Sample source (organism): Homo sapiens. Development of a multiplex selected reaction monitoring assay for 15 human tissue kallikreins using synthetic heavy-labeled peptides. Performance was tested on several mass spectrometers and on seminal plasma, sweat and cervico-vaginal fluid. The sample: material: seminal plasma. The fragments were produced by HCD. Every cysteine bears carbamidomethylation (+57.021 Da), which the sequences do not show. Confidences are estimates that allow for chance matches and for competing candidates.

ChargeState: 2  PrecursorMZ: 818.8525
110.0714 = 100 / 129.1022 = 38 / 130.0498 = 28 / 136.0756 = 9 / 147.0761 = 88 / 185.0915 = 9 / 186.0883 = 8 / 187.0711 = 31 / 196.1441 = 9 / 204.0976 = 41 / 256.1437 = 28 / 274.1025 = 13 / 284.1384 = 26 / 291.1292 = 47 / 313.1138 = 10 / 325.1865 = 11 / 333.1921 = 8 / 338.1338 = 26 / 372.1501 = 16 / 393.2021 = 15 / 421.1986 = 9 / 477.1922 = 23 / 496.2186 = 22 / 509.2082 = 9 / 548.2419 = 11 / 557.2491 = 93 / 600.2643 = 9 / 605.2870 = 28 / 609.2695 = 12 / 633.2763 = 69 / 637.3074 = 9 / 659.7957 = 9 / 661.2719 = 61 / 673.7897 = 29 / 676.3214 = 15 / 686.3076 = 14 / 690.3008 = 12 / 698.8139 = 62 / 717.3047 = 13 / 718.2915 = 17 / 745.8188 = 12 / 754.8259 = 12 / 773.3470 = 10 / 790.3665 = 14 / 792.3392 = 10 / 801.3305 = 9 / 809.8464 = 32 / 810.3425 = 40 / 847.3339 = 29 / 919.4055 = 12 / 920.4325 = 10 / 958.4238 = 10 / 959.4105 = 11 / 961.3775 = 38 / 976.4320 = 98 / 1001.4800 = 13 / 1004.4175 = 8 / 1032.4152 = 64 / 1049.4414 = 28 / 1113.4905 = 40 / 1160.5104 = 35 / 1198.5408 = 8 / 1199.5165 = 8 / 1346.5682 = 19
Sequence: [Gln->pyro-Glu]-QEPWHGENAKGESGQ 0.99
Mods: cyclisation to pyroglutamate on the N-terminus
Molecular formula: C69H97N21O26
Calculated mass: 1635.6914 Da
Mass error: -0.6 ppm
Bonds covered: 13 of 14
Order not shown by the fragments: Q1-E2
Ion assignments: 110.0714 immonium H; 130.0498 y1-NH3; 147.0761 y1; 186.0883 y2-H2O; 187.0711 y2-NH3; 204.0976 y2; 256.1437 internal PW-CO; 274.1025 y3-NH3; 284.1384 internal PW; 291.1292 y3; 338.1338 b3; 372.1501 internal GENA; 421.1986 internal PWH; 477.1922 y5; 548.2419 y11-H2O 2+; 557.2491 y11 2+; 600.2643 b11-H2O 2+; 605.2870 y6; 609.2695 b11 2+; 633.2763 a5; 661.2719 b5; 673.7897 b12 2+; 676.3214 y7; 690.3008 y13-NH3 2+; 698.8139 y13 2+; 717.3047 b13 2+; 718.2915 b6; 745.8188 b14 2+; 754.8259 y14-NH3 2+; 773.3470 y8-NH3; 790.3665 y8; 809.8464 precursor-H2O 2+; 810.3425 precursor-NH3 2+; 847.3339 b7; 919.4055 y9; 958.4238 y10-H2O; 959.4105 y10-NH3; 961.3775 b8; 976.4320 y10; 1004.4175 a9; 1032.4152 b9; 1113.4905 y11; 1160.5104 b10; 1199.5165 b11-H2O; 1346.5682 b12